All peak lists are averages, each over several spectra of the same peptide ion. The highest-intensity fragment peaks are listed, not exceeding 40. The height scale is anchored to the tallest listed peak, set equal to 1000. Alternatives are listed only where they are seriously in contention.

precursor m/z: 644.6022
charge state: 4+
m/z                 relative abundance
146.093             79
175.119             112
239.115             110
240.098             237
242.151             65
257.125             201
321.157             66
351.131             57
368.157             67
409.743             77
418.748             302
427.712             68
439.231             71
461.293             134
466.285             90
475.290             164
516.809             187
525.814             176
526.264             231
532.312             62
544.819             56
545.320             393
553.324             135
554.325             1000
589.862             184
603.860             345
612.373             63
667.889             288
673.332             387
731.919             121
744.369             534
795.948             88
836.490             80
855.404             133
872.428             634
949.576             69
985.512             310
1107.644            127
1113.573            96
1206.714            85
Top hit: [+144.1021]-K[+144.1021]FANSLTGVQQQLQAFSTYR
Posterior probability: 99%
Modified residues: an iTRAQ 4-plex tag on the N-terminus and an iTRAQ 4-plex tag on K1; Order not fixed by the main ion series: K1-S5, T18-Y19
Peak annotations:
b8^2 554.33
y7 872.43
y6 744.37
b8-H2O^2 545.32
y5 673.33
b9^2 603.86
y8 985.51
b5^2 418.75
b10^2 667.89
y4 526.26
QQ internal 257.13
b7-H2O^2 516.81
b7^2 525.81
b6^2 475.29
y7-NH3 855.40
b8 1107.64
b11^2 731.92
y1 175.12
y9 1113.57
b6-H2O^2 466.29
b12^2 795.95
b9 1206.71
b5 836.49
b5-H2O^2 409.74
y3 439.23
b6 949.58
y7-H2O^2 427.71
y2-NH3 321.16
QL internal 242.15

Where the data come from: The origin of the sample is Plasmodium falciparum. Fragmentation used: HCD.